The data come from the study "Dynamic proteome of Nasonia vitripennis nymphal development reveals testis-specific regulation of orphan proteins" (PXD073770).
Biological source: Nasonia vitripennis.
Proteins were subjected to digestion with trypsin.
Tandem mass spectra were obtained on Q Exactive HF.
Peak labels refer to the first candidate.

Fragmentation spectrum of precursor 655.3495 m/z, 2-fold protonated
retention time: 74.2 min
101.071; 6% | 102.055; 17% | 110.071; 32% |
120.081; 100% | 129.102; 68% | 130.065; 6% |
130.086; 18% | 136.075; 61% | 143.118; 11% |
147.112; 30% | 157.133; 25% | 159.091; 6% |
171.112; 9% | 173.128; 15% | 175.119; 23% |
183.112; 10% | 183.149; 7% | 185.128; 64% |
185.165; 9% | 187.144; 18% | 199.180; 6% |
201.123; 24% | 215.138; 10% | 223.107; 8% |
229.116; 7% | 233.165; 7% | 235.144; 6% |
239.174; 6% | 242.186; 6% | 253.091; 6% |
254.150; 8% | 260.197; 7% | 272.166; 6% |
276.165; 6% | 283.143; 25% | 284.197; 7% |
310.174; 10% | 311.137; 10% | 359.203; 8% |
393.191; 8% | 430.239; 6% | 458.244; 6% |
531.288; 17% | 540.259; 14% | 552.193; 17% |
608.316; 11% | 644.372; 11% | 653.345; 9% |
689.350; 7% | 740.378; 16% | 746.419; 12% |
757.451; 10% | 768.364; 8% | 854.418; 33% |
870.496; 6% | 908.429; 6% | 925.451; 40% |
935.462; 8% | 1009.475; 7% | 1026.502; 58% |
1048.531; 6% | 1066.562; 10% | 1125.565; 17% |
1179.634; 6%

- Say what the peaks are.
    175.12 y1 +R
  393.19 y3 +SM
  540.26 y4 +F
  653.35 y5 +L
  740.38 y6 +S
  854.42 y7 +N
  925.45 y8 +A
  1026.50 y9 +T
  1125.57 y10 +V
  185.13 b2 +LA
  284.20 b3 +V
  908.43 y8-NH3
  1009.48 y9-NH3
  157.13 a2
  143.12 internal AV-CO
  171.11 internal AV
  173.13 internal VT-CO
  183.11 internal VT-H2O
  201.12 internal VT
  120.08 imm(F)

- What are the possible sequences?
  LAVTANSLFSMR
Estimated confidence: confident, 99%

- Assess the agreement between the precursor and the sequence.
  Calculated m/z 655.3503 implies an error of -1.2 ppm.

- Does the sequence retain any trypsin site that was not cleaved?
  Zero missed sites.